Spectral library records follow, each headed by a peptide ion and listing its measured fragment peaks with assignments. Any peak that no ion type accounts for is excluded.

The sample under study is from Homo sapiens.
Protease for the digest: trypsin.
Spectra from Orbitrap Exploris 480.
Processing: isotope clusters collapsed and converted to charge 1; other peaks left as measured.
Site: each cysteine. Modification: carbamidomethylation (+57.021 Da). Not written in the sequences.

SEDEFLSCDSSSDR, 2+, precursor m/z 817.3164
175.12	5	y1
189.09	11	a2
217.08	9	b2
245.08	12	internal ED
332.11	12	b3
392.15	10	internal DEF
443.14	6	b4-H2O
461.15	10	b4
464.21	5	y4
551.24	9	y5
580.23	7	a5
590.21	4	b5-H2O
608.22	8	b5
666.27	6	y6
700.27	11	y12-H2O(2+)
721.31	5	b6
826.30	26	y7
913.33	100	y8
1026.41	56	y9
1173.49	28	y10
1302.55	4	y11
1417.54	13	y12
Match confidence: 99%

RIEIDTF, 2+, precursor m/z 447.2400
120.08	56	F immonium
166.09	66	y1
267.13	15	y2
399.23	26	b3
512.32	19	b4
627.35	100	b5
700.40	11	a6
710.38	18	b6-H2O
728.39	56	b6
Match confidence: 95%